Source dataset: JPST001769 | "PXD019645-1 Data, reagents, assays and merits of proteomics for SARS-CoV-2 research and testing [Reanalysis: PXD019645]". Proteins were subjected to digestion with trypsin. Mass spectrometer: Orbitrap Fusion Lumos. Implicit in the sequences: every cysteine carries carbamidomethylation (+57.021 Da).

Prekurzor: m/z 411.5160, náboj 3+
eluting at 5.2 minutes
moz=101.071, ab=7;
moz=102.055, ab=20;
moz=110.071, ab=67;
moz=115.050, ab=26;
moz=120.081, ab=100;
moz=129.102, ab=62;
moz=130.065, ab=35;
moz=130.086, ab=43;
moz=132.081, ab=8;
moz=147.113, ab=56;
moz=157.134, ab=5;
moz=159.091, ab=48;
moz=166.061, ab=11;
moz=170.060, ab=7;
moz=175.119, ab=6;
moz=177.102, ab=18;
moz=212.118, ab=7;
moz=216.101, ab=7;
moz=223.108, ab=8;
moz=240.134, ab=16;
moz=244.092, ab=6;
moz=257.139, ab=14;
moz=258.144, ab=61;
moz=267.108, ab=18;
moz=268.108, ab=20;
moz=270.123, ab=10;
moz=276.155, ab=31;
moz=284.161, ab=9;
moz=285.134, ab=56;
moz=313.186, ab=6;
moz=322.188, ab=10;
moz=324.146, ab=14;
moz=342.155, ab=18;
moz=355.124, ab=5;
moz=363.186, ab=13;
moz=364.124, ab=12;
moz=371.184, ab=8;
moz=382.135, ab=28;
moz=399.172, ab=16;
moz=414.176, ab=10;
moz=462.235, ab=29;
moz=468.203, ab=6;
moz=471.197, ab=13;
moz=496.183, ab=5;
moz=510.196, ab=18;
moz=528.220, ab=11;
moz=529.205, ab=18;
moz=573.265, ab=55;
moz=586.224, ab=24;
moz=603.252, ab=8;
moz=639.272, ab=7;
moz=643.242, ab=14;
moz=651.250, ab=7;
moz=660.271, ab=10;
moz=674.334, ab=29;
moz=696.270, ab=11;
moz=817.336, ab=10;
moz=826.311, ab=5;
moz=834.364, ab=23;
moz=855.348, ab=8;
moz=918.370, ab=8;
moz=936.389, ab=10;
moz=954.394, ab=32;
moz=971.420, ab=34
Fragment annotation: 147.113 -> y1 +K; 276.155 -> y2 +E; 462.235 -> y3 +W; 834.364 -> y6 +EDQ; 971.420 -> y7 +H; 115.050 -> b2 +GG; 399.172 -> b4 +FH; 528.220 -> b5 +E; 643.242 -> b6 +D; 129.102 -> y1-H2O; 130.086 -> y1-NH3; 258.144 -> y2-H2O; 223.108 -> y3-NH3(2+); 573.265 -> y4-NH3; 817.336 -> y6-NH3; 954.394 -> y7-NH3; 371.184 -> a4; 244.092 -> int DQ; 257.139 -> int FH-CO; 267.108 -> int HE; 285.134 -> int FH; 342.155 -> int GFH; 364.124 -> int HED-H2O; 382.135 -> int HED; 414.176 -> int FHE; 471.197 -> int GFHE; 510.196 -> int HEDQ; 529.205 -> int FHED; 101.071 -> immonium Q; 102.055 -> immonium E; 110.071 -> immonium H; 120.081 -> immonium F; 159.091 -> immonium W
Match: GGFHEDQWEK (confidence 99%)
Calculated monoisotopic mass: 1231.5258 Da | Precursor mass error: +0.3 ppm | Intensity explained: 74% | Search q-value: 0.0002 | Neutral mass: 1231.526 Da